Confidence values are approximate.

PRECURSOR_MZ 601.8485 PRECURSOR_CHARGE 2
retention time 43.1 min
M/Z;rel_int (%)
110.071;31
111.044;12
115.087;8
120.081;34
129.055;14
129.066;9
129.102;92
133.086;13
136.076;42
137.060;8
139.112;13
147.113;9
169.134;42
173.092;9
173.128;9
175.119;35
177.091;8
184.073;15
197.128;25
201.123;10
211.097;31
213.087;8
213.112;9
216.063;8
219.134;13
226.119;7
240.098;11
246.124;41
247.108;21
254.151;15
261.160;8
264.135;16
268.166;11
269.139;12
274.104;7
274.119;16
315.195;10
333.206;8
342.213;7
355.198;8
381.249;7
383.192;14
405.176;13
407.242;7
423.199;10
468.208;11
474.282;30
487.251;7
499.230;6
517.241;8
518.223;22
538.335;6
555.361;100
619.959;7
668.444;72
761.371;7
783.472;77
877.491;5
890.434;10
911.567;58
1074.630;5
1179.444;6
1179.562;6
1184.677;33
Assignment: QYKDLPVALR, probability 99%
Mods: none
Chemical formula: C55H91N15O15
Calculated mass: 1201.6819 Da
Protein match: Angiotensin-converting enzyme (ACE, P12821)
Residues: 998-1007
Taxon: Homo sapiens
Residues the ladder does not order: P6-L9
Annotated peaks: 555.361 [y5], 783.472 [y7], 668.444 [y6], 911.567 [y8], 136.076 [imm Y], 175.119 [y1], 518.223 [b4-NH3], 274.119 [b2-H2O], 264.135 [a2], 268.166 [int PVA], 517.241 [b4-H2O], 342.213 [y3-NH3], 381.249 [int LPVA], 538.335 [y5-NH3], 1074.630 [y9]

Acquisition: Source species: Homo sapiens. These are peptides measured without any protease digest. The mass spectrometer used for acquisition was orbitrap.